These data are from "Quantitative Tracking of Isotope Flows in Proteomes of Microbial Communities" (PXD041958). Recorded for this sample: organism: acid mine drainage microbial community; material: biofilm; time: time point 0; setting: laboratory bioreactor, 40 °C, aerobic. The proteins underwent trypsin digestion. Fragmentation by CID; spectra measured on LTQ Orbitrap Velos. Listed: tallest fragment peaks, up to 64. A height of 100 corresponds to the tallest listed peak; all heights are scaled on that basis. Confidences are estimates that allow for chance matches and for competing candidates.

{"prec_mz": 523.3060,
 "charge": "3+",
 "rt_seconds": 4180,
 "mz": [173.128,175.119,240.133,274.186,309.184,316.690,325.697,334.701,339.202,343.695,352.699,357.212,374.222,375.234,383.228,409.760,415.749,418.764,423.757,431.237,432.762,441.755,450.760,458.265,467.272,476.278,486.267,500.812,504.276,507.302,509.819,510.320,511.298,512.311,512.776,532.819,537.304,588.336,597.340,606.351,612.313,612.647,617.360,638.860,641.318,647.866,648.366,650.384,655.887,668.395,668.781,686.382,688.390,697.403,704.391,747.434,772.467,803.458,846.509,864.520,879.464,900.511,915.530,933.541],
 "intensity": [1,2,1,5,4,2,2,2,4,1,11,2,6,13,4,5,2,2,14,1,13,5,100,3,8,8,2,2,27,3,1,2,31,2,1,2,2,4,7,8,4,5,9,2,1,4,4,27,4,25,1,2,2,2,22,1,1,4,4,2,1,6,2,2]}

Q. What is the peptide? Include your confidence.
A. Q(deam)KVPTLPVSLETVR
Match probability: 99%

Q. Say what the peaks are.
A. [(175.119, "y(1)"), (240.133, "b(2)-18"), (274.186, "y(2)"), (309.184, "y(5)^2"), (325.697, "b(6)-18^2"), (334.701, "b(6)^2"), (339.202, "b(3)-18"), (343.695, "y(6)-18^2"), (352.699, "y(6)^2"), (357.212, "b(3)"), (374.222, "b(7)-18^2"), (375.234, "y(3)"), (383.228, "b(7)^2"), (423.757, "b(8)-18^2"), (432.762, "b(8)^2"), (441.755, "y(8)-18^2"), (450.760, "y(8)^2"), (467.272, "b(9)-18^2"), (476.278, "b(9)^2"), (486.267, "y(4)-18"), (504.276, "y(4)"), (507.302, "y(9)^2"), (532.819, "b(10)^2"), (537.304, "b(5)-18"), (588.336, "b(11)-18^2"), (597.340, "b(11)^2"), (606.351, "y(11)^2"), (617.360, "y(5)"), (638.860, "b(12)-18^2"), (647.866, "b(12)^2"), (648.366, "b(12)^2 isotope"), (650.384, "b(6)-18"), (655.887, "y(12)^2"), (668.395, "b(6)"), (686.382, "y(6)-18"), (688.390, "b(13)-18^2"), (697.403, "b(13)^2"), (704.391, "y(6)"), (747.434, "b(7)-18"), (803.458, "y(7)"), (846.509, "b(8)-18"), (864.520, "b(8)"), (900.511, "y(8)"), (933.541, "b(9)-18")]

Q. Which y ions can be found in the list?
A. y1, y2, y3, y4, y5, y6, y7, y8, y9, y11 and y12.

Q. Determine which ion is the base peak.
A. The signal at m/z 450.760 corresponds to y(8)^2, namely the last 8 residues (PVSLETVR), charge 2+.

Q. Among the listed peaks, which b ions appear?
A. b3, b6, b7, b8, b9, b10, b11, b12 and b13.